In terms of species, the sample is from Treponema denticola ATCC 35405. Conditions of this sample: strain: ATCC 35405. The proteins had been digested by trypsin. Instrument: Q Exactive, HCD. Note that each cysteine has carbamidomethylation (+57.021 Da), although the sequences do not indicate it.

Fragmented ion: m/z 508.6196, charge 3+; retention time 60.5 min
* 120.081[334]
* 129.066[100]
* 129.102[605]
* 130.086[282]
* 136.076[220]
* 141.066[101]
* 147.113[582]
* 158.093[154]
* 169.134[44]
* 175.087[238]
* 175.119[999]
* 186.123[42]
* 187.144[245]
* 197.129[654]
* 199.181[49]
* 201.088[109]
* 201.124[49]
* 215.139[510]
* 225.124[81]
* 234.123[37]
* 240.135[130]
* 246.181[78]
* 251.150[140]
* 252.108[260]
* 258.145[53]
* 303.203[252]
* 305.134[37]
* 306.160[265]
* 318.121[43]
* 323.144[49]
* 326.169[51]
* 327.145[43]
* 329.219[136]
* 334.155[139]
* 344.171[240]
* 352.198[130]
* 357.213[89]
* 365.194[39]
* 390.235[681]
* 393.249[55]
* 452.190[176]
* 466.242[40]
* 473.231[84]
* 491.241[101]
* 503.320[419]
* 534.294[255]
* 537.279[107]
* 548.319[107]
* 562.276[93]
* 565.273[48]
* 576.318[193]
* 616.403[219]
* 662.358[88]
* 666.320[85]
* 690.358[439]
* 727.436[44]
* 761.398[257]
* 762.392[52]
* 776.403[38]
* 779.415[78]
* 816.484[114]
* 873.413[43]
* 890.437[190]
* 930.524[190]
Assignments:
- y1-H2O, 129.102
- y1-NH3, 130.086
- y1, 147.113
- int AE, 201.088
- int LS, 201.124
- a2, 215.139
- b2-H2O, 225.124
- int LSG-H2O, 240.135
- y2, 246.181
- int IH, 251.150
- int HN, 252.108
- int LSG, 258.145
- y3, 303.203
- int HNA, 323.144
- b3-H2O, 326.169
- int TIH, 352.198
- int LSGV, 357.213
- int IHN, 365.194
- y4, 390.235
- int HNAE, 452.190
- int TIHN, 466.242
- y5, 503.320
- y10(2+), 534.294
- b5-H2O, 576.318
- y6, 616.403
- b6-H2O, 690.358
- y7-H2O, 727.436
- b7-H2O, 761.398
- y8, 816.484
- b8-H2O, 890.437
- y9, 930.524
Proposed peptide: ELTIHNAEILSGVK 0.99
Mods: none; Calculated monoisotopic mass: 1522.8355 Da; Share of listed intensity explained: 57%; Cleavages seen: 9 of 13; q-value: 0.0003; Organism: Treponema denticola; Stretches of unproven order: E1-I4, A7-E8